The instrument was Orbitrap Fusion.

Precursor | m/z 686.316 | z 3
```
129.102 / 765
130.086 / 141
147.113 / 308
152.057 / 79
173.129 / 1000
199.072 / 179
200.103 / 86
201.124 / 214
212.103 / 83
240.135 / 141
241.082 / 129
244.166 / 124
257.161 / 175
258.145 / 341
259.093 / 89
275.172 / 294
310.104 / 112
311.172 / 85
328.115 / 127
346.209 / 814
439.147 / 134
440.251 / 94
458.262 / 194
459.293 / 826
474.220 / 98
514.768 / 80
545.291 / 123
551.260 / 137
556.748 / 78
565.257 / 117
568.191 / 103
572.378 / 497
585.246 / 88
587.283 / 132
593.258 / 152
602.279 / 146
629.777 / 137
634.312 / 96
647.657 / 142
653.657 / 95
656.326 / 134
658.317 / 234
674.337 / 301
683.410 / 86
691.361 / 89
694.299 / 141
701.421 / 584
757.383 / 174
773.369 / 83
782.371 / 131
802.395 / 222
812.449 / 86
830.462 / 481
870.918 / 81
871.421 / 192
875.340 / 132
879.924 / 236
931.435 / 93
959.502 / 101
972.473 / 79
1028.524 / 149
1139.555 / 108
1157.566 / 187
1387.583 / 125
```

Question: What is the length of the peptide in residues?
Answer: Length: 17 residues.

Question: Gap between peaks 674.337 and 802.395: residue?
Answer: The spacing of 128.058 matches glutamine (Q), whose residue mass is 128.059.

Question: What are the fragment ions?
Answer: y1-H2O at 129.102; y1-NH3 at 130.086; y1 at 147.113; a2 at 173.129; int AQ at 200.103; b2 at 201.124; int EE-H2O at 241.082; y2-H2O at 257.161; y2-NH3 at 258.145; int EE at 259.093; y2 at 275.172; y3 at 346.209; b4-H2O at 440.251; b4 at 458.262; y4 at 459.293; int KESE at 474.220; y9-H3PO4(2+) at 514.768; b5 at 545.291; b10-H3PO4(2+) at 565.257; y5 at 572.378; b11-H3PO4(2+) at 629.777; parent-H3PO4(3+) at 653.657; b6-H2O at 656.326; b6 at 674.337; y6-H2O at 683.410; b12-H3PO4(2+) at 694.299; y6 at 701.421; b7 at 802.395; y7-H2O at 812.449; y7 at 830.462; y15-H3PO4(2+) at 879.924; b8 at 931.435; y8 at 959.502; y9-H3PO4 at 1028.524; y10-H3PO4 at 1157.566; b12-H3PO4 at 1387.583

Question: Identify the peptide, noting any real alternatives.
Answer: SLKESEQES[+79.9663]EEEILAQK [almost certain]

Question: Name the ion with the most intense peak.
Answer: It is a2 at m/z 173.129: the first 2 residues (SL), charge 1+, minus CO.

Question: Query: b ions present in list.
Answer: b2, b4, b5, b6, b7 and b8.

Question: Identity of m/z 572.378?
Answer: m/z 572.378 is labelled y5, which refers to the last 5 residues (ILAQK), charge 1+.